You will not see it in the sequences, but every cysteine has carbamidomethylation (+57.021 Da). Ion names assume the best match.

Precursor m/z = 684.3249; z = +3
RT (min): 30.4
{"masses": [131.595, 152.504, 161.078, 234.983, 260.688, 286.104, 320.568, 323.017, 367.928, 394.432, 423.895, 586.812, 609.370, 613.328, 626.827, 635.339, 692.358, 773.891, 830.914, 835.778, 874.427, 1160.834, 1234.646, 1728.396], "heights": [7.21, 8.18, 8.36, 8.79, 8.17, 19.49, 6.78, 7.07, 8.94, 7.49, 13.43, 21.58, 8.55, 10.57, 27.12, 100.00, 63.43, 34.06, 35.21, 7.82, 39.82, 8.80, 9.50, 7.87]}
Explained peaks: y(11)++ (586.812), y(12)++ (635.339), y(13)++ (692.358), y(14)++ (773.891), y(15)++ (830.914), y(16)++ (874.427), y(12)-NH3++ (626.827), b(3)-H2O (286.104)
ID: DSTSNYNPPASTAAQRQRS (confidence 0.90)
Mods: none | Theoretical neutral mass: 2049.9464 Da | Error: +3.1 ppm | Share of listed intensity explained: 71% | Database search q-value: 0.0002 | Precursor neutral mass: 2049.953 Da

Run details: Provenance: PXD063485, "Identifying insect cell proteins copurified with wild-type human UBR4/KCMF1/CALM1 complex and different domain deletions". Organism: Trichoplusia ni. Conditions of this sample: strain: High Five cells; material: purified recombinant human UBR4/KCMF1/CALM1 complex with copurified insect proteins; extract: HisTrap affinity and size-exclusion purification. Protease for the digest: Asp-N. Precursors were fragmented using HCD; instrument: Orbitrap Exploris 480.